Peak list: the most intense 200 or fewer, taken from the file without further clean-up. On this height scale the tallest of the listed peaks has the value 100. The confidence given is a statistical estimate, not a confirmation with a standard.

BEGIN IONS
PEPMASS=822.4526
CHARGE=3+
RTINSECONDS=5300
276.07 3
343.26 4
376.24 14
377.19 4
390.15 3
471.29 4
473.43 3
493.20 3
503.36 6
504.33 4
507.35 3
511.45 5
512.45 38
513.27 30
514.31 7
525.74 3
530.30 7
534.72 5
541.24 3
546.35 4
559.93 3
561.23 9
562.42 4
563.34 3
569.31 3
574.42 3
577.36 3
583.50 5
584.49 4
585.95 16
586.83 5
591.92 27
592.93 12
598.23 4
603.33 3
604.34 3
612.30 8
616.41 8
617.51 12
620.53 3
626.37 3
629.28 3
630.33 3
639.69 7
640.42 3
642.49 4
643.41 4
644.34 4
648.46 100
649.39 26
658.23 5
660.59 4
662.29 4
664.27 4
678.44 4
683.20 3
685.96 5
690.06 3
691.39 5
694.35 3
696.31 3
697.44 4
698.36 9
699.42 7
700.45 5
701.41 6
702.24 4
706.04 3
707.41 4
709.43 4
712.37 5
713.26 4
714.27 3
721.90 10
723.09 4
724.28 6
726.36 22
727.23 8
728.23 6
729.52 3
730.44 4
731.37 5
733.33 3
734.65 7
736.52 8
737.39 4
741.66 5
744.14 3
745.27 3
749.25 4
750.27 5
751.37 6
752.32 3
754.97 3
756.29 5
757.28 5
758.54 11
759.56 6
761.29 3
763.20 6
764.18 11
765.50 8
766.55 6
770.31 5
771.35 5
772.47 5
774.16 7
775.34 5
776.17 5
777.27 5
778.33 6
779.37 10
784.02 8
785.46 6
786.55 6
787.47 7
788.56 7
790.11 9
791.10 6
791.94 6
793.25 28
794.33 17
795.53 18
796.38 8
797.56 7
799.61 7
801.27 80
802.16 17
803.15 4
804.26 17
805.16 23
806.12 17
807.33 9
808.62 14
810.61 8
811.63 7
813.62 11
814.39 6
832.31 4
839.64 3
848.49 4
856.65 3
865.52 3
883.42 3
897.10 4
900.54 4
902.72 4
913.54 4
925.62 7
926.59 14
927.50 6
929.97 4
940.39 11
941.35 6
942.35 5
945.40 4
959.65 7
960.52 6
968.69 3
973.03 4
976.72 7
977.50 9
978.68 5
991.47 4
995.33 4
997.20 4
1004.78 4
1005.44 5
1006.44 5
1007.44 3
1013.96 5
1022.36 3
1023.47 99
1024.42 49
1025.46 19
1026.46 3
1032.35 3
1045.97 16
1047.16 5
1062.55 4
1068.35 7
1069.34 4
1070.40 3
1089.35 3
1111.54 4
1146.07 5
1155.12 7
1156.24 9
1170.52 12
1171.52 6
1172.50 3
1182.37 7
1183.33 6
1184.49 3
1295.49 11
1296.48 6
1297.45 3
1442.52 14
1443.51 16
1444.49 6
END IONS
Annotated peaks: b1 (343.26), y1 (376.24), y1 13C (377.19), y7++ (512.45), b3 (561.23), y8++ (585.95), b8++ (591.92), y3 (612.30), b9++ (648.46), b4 (662.29), b10++ (721.90), y4 (726.36), y4 13C (727.23), b5 (793.25), b5 13C (794.33), y6 (926.59), b6 (940.39), b6 13C (941.35), b15++ (977.50), y7 (1023.47), y7 13C (1024.42), b16++ (1045.97), y8 (1170.52), y8 13C (1171.52), b9 (1295.49), b9 13C (1296.48), b10 (1442.52)
Interpretation: (+229.16)-LM(+15.99)ATMFQNLFPSINVHK(+229.16)
How sure: 70%
Alternatives: (+229.16)-LMATM(+15.99)FQNLFPSINVHK(+229.16) (30%)
Too few site-determining ions to place the modification firmly.
Precursor neutral mass: 2464.336 Da

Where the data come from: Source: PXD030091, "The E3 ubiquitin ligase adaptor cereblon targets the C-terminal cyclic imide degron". Species in the dataset: Homo sapiens and Bos taurus. Digestion enzyme: trypsin. MS instrument: Orbitrap Fusion Lumos | fragmentation: CID. Low-resolution MS/MS; allow 0.5 m/z on fragment masses.